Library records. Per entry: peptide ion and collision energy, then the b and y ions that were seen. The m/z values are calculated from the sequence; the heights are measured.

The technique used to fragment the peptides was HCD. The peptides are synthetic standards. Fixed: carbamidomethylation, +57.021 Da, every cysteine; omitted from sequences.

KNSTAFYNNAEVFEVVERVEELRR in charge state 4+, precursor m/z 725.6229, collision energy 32
175.119=8574 (y1) / 222.656=1833 (y3^2) / 243.145=1345 (b2) / 287.177=859 (y4^2) / 319.858=421 (y7^3) / 325.169=65 (b6^2) / 330.177=569 (b3) / 351.698=73 (y5^2) / 401.233=172 (y6^2) / 406.701=307 (b7^2)
428.918=779 (y10^3) / 431.225=366 (b4) / 444.304=759 (y3) / 463.722=581 (b8^2) / 471.932=394 (y11^3) / 479.283=1066 (y7^2) / 502.262=1874 (b5) / 520.743=2595 (b9^2) / 520.955=3040 (y12^3) / 543.804=564 (y8^2)
553.977=2411 (y13^3) / 556.262=2467 (b10^2) / 573.347=446 (y4) / 593.339=1498 (y9^2) / 596.992=984 (y14^3) / 620.671=1007 (y15^3) / 620.783=436 (b11^2) / 642.873=2791 (y10^2) / 649.330=4050 (b6) / 658.685=530 (y16^3)
670.318=148 (b12^2) / 696.699=651 (y17^3) / 702.389=136 (y5) / 707.394=3875 (y11^2) / 751.054=876 (y18^3) / 780.928=10000 (y12^2) / 800.077=742 (y19^3) / 801.458=768 (y6) / 812.394=1738 (b7) / 823.756=624 (y20^3)
830.462=5845 (y13^2) / 894.984=5308 (y14^2) / 924.463=887 (y23^3) / 926.437=1317 (b8) / 930.502=1899 (y15^2) / 987.524=1461 (y16^2) / 1040.480=571 (b9) / 1044.545=1689 (y17^2) / 1111.517=283 (b10) / 1126.077=818 (y18^2)
1199.611=494 (y19^2) / 1235.130=234 (y20^2) / 1240.559=337 (b11)

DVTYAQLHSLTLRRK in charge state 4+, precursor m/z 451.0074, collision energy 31
147.113=3735 (y1) / 215.103=1600 (b2) / 337.545=459 (y8^3) / 417.926=437 (y10^3) / 437.285=1031 (y7^2) / 441.605=1555 (y11^3) / 495.960=2130 (y12^3) / 505.815=2756 (y8^2) / 529.642=1220 (y13^3) / 562.357=3037 (y9^2)
626.386=4216 (y10^2) / 661.904=10000 (y11^2) / 743.436=1322 (y12^2)

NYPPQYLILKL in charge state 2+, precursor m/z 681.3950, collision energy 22
132.102=35 (y1) / 260.197=228 (y2) / 278.114=1334 (b2) / 373.281=104 (y3) / 375.166=411 (b3) / 486.365=71 (y4) / 494.315=38 (y8^2) / 542.842=10000 (y9^2) / 599.449=25 (y5) / 624.374=250 (y10^2)
762.512=36 (y6) / 763.341=20 (b6) / 876.425=34 (b7) / 890.571=24 (y7) / 987.624=591 (y8) / 989.509=93 (b8) / 1084.677=3416 (y9) / 1102.593=153 (b9)

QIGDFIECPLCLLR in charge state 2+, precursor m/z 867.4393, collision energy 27
175.119=962 (y1) / 242.150=1758 (b2) / 288.203=744 (y2) / 299.171=416 (b3) / 401.287=821 (y3) / 414.198=615 (b4) / 466.246=249 (y7^2) / 530.768=79 (y8^2) / 561.267=621 (b5) / 561.318=748 (y4)
587.310=140 (y9^2) / 660.844=170 (y10^2) / 674.351=665 (b6) / 746.868=118 (y12^2) / 771.455=5420 (y6) / 803.393=787 (b7) / 803.410=787 (y13^2) / 931.485=6113 (y7) / 963.424=281 (b8) / 1060.528=10000 (y8)
1173.612=4160 (y9) / 1320.680=2257 (y10) / 1333.592=79 (b11) / 1435.707=635 (y11) / 1492.729=5435 (y12) / 1559.760=85 (b13) / 1605.813=82 (y13)

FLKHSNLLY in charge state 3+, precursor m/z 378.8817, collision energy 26
182.081=10000 (y1) / 261.160=531 (b2) / 295.165=294 (y2) / 364.198=2544 (b6^2) / 420.740=6353 (b7^2) / 477.282=2061 (b8^2) / 613.346=229 (b5) / 727.389=1171 (b6) / 840.473=2620 (b7)

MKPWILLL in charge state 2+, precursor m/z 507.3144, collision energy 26
132.102=5469 (y1) / 245.186=5776 (y2) / 260.143=2477 (b2) / 328.683=308 (b5^2) / 358.270=362 (y3) / 385.225=1613 (b6^2) / 441.767=956 (b7^2) / 471.354=154 (y4) / 543.275=268 (b4) / 656.359=2983 (b5)
754.486=3057 (y6) / 769.443=10000 (b6) / 882.527=5327 (b7)

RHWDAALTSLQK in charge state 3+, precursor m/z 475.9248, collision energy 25
147.113=757 (y1) / 147.587=87 (b2^2) / 240.627=853 (b3^2) / 275.171=773 (y2) / 288.671=771 (y5^2) / 294.167=1904 (b2) / 298.140=8276 (b4^2) / 333.659=9766 (b5^2) / 345.213=1098 (y6^2) / 369.178=7051 (b6^2)
380.732=82 (y7^2) / 388.255=834 (y3) / 416.250=74 (y8^2) / 425.720=1559 (b7^2) / 475.287=3225 (y4) / 480.247=270 (b3) / 519.759=225 (b9^2) / 566.803=95 (y10^2) / 576.335=10000 (y5) / 595.274=1729 (b4)
640.331=64 (b11^2) / 666.311=2878 (b5) / 689.419=5791 (y6) / 737.348=7510 (b6) / 760.456=2769 (y7) / 831.493=1702 (y8) / 850.432=1069 (b7) / 946.520=697 (y9) / 951.480=85 (b8) / 1038.512=161 (b9)
1151.596=89 (b10)

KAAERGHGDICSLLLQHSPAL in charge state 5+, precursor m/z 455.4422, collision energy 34
132.102=10000 (y1) / 200.139=399 (b2) / 203.139=674 (y2) / 271.176=147 (b3) / 300.192=419 (y3) / 308.155=934 (b9^3) / 345.849=828 (b10^3) / 375.704=547 (b7^2) / 387.224=145 (y4) / 399.193=591 (b11^3)
400.219=125 (b4) / 404.215=599 (b8^2) / 428.203=267 (b12^3) / 439.758=135 (y8^2) / 461.728=7432 (b9^2) / 518.270=4675 (b10^2) / 524.283=289 (y5) / 554.287=184 (y15^3) / 573.294=124 (y16^3) / 598.285=2281 (b11^2)
613.342=133 (b6) / 629.660=364 (b17^3) / 641.802=5269 (b12^2) / 652.341=261 (y6) / 658.671=626 (b18^3) / 698.344=2786 (b13^2) / 750.401=217 (b7) / 754.886=1301 (b14^2) / 765.425=315 (y7) / 811.428=590 (b15^2)
875.457=854 (b16^2) / 922.449=268 (b9) / 1035.533=186 (b10)

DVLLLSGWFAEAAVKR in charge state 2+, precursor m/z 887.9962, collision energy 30
175.119=1199 (y1) / 215.103=3384 (b2) / 303.214=391 (y2) / 328.187=9561 (b3) / 441.271=5449 (b4) / 544.357=695 (y5) / 554.355=1520 (b5) / 611.322=1340 (y11^2) / 667.864=1584 (y12^2) / 724.406=1926 (y13^2)
744.436=1312 (y7) / 780.948=643 (y14^2) / 891.505=3203 (y8) / 1077.584=2225 (y9) / 1134.605=5439 (y10) / 1221.637=10000 (y11) / 1334.722=5518 (y12) / 1447.806=1514 (y13)

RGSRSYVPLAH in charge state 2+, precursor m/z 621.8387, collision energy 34
156.077=10000 (y1) / 227.114=3582 (y2) / 272.651=76 (b5^2) / 301.162=76 (b3) / 340.198=317 (y3) / 354.183=245 (b6^2) / 403.717=773 (b7^2) / 437.251=2439 (y4) / 452.243=1121 (b8^2) / 457.263=280 (b4)
508.785=2382 (b9^2) / 536.319=244 (y5) / 544.295=3042 (b5) / 544.304=3042 (b10^2) / 707.358=141 (b6) / 786.414=121 (y7) / 806.427=687 (b7) / 1016.564=541 (b9) / 1029.548=139 (y9) / 1086.569=276 (y10)
1087.601=1272 (b10)

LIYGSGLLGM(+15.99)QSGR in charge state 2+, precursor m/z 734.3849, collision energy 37
175.119=8481 (y1) / 227.175=9761 (b2) / 232.140=3269 (y2) / 319.172=2421 (y3) / 447.231=2522 (y4) / 591.314=1011 (b6) / 651.288=10000 (y6) / 764.372=6787 (y7) / 877.456=1383 (y8) / 934.477=2681 (y9)
1021.510=1760 (y10) / 1021.539=1760 (b10) / 1078.531=4968 (y11) / 1241.594=3979 (y12)

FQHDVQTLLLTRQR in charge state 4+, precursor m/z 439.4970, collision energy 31
175.119=1026 (y1) / 207.100=53 (b3^2) / 264.614=1775 (b4^2) / 276.134=352 (b2) / 280.667=476 (y4^2) / 303.178=340 (y2) / 314.148=432 (b5^2) / 337.209=2041 (y5^2) / 378.177=194 (b6^2) / 393.751=6289 (y6^2)
413.193=891 (b3) / 428.701=153 (b7^2) / 450.293=5454 (y7^2) / 493.951=582 (y12^3) / 500.817=10000 (y8^2) / 528.220=3933 (b4) / 560.326=341 (y4) / 564.846=3206 (y9^2) / 614.380=697 (y10^2) / 627.289=1659 (b5)
671.894=1061 (y11^2) / 673.410=313 (y5) / 755.347=435 (b6) / 786.494=235 (y6) / 856.395=174 (b7)

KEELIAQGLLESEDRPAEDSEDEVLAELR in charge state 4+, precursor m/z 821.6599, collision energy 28
175.119=1050 (y1) / 288.203=1595 (y2) / 301.187=1035 (y5^2) / 350.721=760 (y6^2) / 417.246=2438 (y3) / 435.240=601 (b8^2) / 488.283=7524 (y4) / 491.782=723 (b9^2) / 500.271=616 (b4) / 548.324=340 (b10^2)
601.367=10000 (y5) / 612.845=840 (b11^2) / 613.356=899 (b5) / 684.393=365 (b6) / 700.435=3120 (y6) / 720.883=396 (b13^2) / 730.333=413 (y19^3) / 778.396=1650 (b14^2) / 812.451=1212 (b7) / 819.054=965 (b22^3)
829.478=1260 (y7) / 856.447=1875 (b15^2) / 869.473=1118 (b8) / 922.437=1077 (y16^2) / 940.492=719 (b17^2) / 944.505=1897 (y8) / 982.557=1658 (b9) / 1005.013=981 (b18^2) / 1030.474=2710 (y18^2) / 1062.526=1229 (b19^2)
1094.996=1945 (y19^2) / 1106.042=746 (b20^2) / 1151.538=914 (y20^2) / 1170.564=1353 (b21^2) / 1228.077=1642 (b22^2) / 1292.599=3738 (b23^2) / 1342.133=960 (b24^2)